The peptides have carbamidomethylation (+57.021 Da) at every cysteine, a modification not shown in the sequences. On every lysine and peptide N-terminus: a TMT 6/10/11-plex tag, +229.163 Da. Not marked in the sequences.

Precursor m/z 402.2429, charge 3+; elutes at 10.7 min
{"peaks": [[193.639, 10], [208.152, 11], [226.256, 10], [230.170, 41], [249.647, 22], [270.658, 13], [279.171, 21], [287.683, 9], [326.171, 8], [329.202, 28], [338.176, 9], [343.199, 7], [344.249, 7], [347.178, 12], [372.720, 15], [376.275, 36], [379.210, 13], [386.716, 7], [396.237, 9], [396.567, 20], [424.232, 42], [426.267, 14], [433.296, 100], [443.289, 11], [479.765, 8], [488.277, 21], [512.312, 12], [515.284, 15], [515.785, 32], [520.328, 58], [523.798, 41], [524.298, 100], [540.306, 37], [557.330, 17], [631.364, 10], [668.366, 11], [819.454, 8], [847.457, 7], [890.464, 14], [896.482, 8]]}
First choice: RGNQSGK
Estimated probability: 99%
Other possibilities: none
Modifications: only the fixed ones
Elemental formula: C44[13C]8H91N15[15N]2O15
Share of listed intensity explained: 49%
Cleavages seen: 6 of 6
Taxon: Homo sapiens
Neutral mass: 1203.707 Da
Assignments: y2 (433.296) | y3 (520.328) | intact tag (230.170) | b3-NH3 (540.306) | y1 (376.275) | b3++ (279.171) | prec-NH3+++ (396.567) | b3 (557.330) | b2-NH3 (426.267) | b3-NH3++ (270.658) | b4-NH3 (668.366) | b2 (443.289) | y4-NH3 (631.364) | b1++ (193.639) | prec-H2O+++ (396.237) | y6 (819.454) | b5++ (386.716) | b4++ (343.199)

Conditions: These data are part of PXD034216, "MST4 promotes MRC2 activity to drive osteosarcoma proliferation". The sample was taken from Homo sapiens. Experimental condition: strain: SaOS-2; material: osteosarcoma cells; tmt mix: MST4 overexpression and empty vector control, three replicates each. The enzyme used for digestion was trypsin. For these measurements the instrument was Orbitrap Fusion and fragmentation was done by HCD.